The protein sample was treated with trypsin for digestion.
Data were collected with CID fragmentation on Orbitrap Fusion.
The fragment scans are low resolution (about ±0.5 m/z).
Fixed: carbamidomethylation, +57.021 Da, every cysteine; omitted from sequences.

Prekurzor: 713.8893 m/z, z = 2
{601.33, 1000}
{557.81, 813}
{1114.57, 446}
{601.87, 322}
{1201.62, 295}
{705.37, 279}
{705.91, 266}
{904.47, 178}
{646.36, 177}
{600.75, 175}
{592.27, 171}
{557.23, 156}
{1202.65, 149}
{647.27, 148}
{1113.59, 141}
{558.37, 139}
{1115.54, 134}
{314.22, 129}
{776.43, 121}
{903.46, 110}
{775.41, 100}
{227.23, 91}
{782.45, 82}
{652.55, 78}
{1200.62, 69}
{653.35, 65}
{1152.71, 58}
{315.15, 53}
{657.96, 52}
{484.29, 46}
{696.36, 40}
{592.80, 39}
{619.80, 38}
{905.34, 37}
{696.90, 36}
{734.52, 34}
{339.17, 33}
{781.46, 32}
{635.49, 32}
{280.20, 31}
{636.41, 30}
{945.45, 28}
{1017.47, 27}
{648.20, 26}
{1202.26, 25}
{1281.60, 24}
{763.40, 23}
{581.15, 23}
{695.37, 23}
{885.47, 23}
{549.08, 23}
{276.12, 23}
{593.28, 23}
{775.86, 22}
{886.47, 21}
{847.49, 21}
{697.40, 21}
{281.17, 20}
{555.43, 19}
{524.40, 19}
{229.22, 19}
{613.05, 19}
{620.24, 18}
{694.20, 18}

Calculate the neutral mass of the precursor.
1425.764 Da, from (m/z − 1.00728) × 2.

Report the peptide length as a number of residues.
Residues: 13.

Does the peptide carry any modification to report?
No modification to report.

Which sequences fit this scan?
LLSPLQEPSSVEK (0.99)

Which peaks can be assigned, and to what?
227.23 -> b2+, 276.12 -> y2+, 314.22 -> b3+, 524.40 -> b5+, 557.23 -> y10++, 600.75 -> y11++, 635.49 -> b6-NH3+, 646.36 -> y6+, 652.55 -> b6+, 763.40 -> b7-H2O+, 775.41 -> y7+, 781.46 -> b7+, 885.47 -> y8-H2O+, 903.46 -> y8+, 1113.59 -> y10+, 1200.62 -> y11+

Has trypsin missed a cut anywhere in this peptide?
No missed cleavages.

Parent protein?
Proteasome alpha-type subunits domain-containing protein (AB1Y20_022179, A0AB34JFF4), residues 54 to 66.

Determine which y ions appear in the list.
y2, y6, y7, y8, y10 and y11.